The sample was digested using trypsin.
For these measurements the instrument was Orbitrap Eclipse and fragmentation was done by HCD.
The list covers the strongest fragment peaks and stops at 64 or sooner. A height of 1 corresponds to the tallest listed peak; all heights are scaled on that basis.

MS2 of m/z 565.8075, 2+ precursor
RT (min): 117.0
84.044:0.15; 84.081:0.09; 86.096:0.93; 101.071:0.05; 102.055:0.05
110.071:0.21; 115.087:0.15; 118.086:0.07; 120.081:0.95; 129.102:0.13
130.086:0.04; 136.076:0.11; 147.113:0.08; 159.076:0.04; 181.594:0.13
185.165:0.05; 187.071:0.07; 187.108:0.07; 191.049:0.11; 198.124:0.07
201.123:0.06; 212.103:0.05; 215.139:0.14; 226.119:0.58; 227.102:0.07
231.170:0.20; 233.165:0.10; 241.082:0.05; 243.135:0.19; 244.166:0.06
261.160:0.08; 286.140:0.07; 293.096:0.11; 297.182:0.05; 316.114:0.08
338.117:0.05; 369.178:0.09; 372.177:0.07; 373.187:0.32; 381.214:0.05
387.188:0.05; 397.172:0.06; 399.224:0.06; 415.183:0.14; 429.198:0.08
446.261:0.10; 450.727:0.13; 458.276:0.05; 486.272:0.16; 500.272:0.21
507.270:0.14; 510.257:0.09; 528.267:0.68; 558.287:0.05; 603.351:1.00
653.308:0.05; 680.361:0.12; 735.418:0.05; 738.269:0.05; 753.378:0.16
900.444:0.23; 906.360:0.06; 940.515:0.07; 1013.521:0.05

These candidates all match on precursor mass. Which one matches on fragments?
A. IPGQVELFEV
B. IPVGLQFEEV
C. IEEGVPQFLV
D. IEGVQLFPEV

IEEGVPQFLV, candidate C.

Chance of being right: 99%
Peak assignments: 603.351 -> y5+ | 120.081 -> imm(F) | 86.096 -> imm(L/I) | 528.267 -> b5+ | 226.119 -> PQ internal | 373.187 -> PQF internal | 900.444 -> b8+ | 500.272 -> a5+ | 231.170 -> y2+ | 243.135 -> b2+ | 486.272 -> PQFL internal | 753.378 -> b7+ | 84.044 -> imm(E-H2O) | 215.139 -> a2+ | 415.183 -> EEGV internal | 233.165 -> FL-CO internal | 510.257 -> b5-H2O+ | 261.160 -> FL internal | 429.198 -> b4+ | 316.114 -> EEG internal | 286.140 -> EGV internal | 198.124 -> PQ-CO internal | 187.071 -> EG internal | 118.086 -> y1+ | 372.177 -> b3+ | 102.055 -> imm(E) | 101.071 -> imm(Q) | 1013.521 -> b9+ | 159.076 -> EG-CO internal